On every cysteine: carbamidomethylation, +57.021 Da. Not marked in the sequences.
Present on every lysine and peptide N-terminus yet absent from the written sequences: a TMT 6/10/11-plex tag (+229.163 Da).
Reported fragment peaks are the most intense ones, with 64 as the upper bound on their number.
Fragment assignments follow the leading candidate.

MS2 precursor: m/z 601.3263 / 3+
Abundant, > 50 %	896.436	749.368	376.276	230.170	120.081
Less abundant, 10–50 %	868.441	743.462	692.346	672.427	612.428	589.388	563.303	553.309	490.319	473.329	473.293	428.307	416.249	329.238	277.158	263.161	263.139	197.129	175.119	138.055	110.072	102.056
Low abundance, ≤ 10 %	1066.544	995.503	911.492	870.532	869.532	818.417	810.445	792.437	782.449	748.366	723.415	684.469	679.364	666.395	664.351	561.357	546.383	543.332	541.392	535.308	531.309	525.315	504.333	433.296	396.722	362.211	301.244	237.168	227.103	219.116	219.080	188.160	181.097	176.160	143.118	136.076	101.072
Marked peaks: 376.276 y1+, 490.319 y2+, 589.388 y3+, 563.303 b3+, 692.346 b4+, 749.368 b5+, 896.436 b6+, 995.503 b7+, 1066.544 b8+, 473.293 y2-NH3+, 672.427 y4-CH4SO+, 743.462 y5-CH4SO+, 535.308 a3+, 664.351 a4+, 868.441 a6+, 102.056 immonium E, 120.081 immonium F, 230.170 tag ion
Suggested sequence: GEFEGFVAM[Oxidation]VNK
P(correct): 99%
Mass error: +4.7 ppm | Intensity explained: 56% | Bonds covered: 9 of 11 | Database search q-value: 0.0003 | Neutral mass: 1800.957 Da | Order not fixed by the main ion series: G1-F3

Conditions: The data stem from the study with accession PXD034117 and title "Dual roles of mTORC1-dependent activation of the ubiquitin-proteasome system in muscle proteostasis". Species sampled: Mus musculus. Conditions of this sample: material: skeletal muscle. Proteolytic enzyme: trypsin. Spectrometer: Q Exactive HF.